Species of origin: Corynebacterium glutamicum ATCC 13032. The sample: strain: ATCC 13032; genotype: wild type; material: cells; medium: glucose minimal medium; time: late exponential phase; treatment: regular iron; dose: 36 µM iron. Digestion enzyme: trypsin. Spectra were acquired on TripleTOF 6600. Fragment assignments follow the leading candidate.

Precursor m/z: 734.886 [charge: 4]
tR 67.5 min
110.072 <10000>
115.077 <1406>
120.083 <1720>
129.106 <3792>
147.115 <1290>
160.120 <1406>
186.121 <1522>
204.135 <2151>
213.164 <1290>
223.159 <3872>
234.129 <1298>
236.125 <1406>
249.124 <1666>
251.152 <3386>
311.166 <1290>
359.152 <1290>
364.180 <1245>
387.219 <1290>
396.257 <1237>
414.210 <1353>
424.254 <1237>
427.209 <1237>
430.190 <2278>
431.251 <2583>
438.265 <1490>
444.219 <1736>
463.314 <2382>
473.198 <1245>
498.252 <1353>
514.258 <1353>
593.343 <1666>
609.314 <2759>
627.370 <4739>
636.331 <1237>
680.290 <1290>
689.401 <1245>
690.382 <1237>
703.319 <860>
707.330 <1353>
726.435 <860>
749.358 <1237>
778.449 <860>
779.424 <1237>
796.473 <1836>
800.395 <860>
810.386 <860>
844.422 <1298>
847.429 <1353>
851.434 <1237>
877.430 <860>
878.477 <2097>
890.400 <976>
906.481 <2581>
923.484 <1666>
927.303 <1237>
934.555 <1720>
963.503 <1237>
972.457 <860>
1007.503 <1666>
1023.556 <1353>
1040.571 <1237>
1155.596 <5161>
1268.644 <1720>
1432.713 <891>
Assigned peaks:
| m/z | ion |
|---|---|
| 147.12 | y1 +K |
| 204.14 | y2 +G |
| 627.37 | y6 |
| 934.56 | y9 +GLH |
| 251.15 | b2 +HL |
| 680.29 | b6 |
| 851.43 | b15++ |
| 1155.60 | b21++ |
| 609.31 | y12-H2O++ |
| 223.16 | a2 |
| 110.07 | imm(H) |
Possible identities:
1. HLDENAVLERIDPAKDADGLHPVNLGK, probability 90%
Molecular formula: C127H206N38O42; Backbone bonds with an ion: 7 of 26; Organism: Corynebacterium glutamicum; Order taken from the database: H1-L2, D3-A6, V7-K15, D16-D18, G19-H21, P22-L25